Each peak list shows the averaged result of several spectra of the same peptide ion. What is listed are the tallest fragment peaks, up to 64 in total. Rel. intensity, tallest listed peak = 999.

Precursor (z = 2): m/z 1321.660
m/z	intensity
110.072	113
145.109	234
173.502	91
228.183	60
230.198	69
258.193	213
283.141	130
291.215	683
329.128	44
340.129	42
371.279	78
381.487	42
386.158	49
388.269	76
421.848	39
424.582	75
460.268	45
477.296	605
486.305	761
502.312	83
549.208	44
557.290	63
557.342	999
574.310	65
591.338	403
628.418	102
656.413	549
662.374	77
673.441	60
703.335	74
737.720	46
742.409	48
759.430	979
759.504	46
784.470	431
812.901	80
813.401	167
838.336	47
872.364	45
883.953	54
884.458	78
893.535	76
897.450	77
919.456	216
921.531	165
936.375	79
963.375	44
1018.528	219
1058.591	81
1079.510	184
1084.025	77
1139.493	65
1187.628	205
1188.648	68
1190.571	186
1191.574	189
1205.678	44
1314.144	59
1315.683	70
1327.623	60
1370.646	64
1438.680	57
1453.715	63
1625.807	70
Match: [iTRAQ4plex]-IIDAVQHHEQHGDVC[Carbamidomethyl]PANWK[iTRAQ4plex], confident
PTMs: an iTRAQ 4-plex tag on the N-terminus, carbamidomethylation on C15 and an iTRAQ 4-plex tag on K20
What each peak is: 110.072 H immonium; 145.109 intact tag; 230.198 a1; 258.193 b1; 283.141 int. PAN; 291.215 y1; 329.128 int. C[Carbamidomethyl]PA; 371.279 b2; 460.268 y2-NH3; 477.296 y2; 486.305 b3; 557.342 b4; 574.310 y3-NH3; 591.338 y3; 628.418 a5; 656.413 b5; 662.374 y4; 742.409 y5-NH3; 759.430 y5; 784.470 b6; 812.901 b13 2+; 893.535 a7; 919.456 y6; 921.531 b7; 1018.528 y7; 1058.591 b8; 1187.628 b9; 1188.648 b9 isotope; 1190.571 y9; 1191.574 y9 isotope; 1315.683 b10; 1327.623 y10; 1438.680 y11-NH3

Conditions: The origin of the sample is Plasmodium falciparum. The fragmentation method was HCD.